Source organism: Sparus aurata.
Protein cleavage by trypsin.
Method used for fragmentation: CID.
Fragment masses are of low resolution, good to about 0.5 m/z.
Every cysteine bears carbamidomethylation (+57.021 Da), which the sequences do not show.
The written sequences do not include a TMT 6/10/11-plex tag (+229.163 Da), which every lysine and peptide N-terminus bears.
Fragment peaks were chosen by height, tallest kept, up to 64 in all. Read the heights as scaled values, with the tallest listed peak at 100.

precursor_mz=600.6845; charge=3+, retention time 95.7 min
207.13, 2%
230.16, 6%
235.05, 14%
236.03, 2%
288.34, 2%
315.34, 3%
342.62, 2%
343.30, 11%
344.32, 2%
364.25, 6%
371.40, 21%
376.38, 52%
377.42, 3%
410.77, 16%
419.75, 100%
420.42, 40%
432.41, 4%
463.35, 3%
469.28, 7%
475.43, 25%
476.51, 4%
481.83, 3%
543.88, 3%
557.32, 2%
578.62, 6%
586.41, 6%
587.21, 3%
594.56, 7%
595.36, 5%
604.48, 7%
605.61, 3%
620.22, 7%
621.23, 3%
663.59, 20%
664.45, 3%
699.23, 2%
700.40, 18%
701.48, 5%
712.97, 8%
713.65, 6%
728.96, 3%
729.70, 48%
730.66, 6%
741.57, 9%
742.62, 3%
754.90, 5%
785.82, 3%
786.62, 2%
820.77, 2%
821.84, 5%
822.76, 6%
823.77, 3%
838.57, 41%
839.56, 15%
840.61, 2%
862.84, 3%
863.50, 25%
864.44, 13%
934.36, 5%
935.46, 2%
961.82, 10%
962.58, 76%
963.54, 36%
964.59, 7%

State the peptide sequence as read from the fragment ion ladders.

Precursor (3+) at m/z 600.6845: neutral mass 1799.032 Da.

y series, C-terminal residue first, counted from water plus a proton (19.018):
y1 376.38: +357.36 = K(+229.16)
y2 475.43: +99.05 = V
y3 604.48: +129.05 = E
y4 741.57: +137.09 = H
y5 838.57: +97.00 = P
From the last y ion to the whole peptide (MH+): 961.47 = a gap (residues unknown)

The b series goes from the N-terminus, and its starting value is a proton (1.007):
b1 343.30: +342.29 = L/I with the terminal +229.16
b ion 700.40: +357.10 = perhaps K(+229.16)
b ion 863.50: +163.10 = Y
b ion 962.58: +99.08 = V

So far the sequence reads L(357.10 Da)YVPHEVK, with masses in place of the unread parts. L stands for leucine or isoleucine, which have the same mass.

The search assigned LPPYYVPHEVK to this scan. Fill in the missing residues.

PPY weighs 357.169, for the gap of 357.10.
The peptide's calculated mass is 1799.039 Da.

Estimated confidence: 99%
Identified fragments: 315.34: a1; 343.30: b1; 371.40: y4^2; 376.38: y1; 377.42: y1+i; 410.77: y5-H2O^2; 419.75: y5^2; 432.41: b5^2; 475.43: y2; 476.51: y2+i; 481.83: b6^2; 586.41: y3-H2O; 604.48: y3; 605.61: y3+i; 663.59: b9^2; 700.40: b4; 701.48: b4+i; 712.97: b10^2; 729.70: y10^2; 741.57: y4; 742.62: y4+i; 838.57: y5; 839.56: y5+i; 863.50: b5; 864.44: b5+i; 962.58: b6; 963.54: b6+i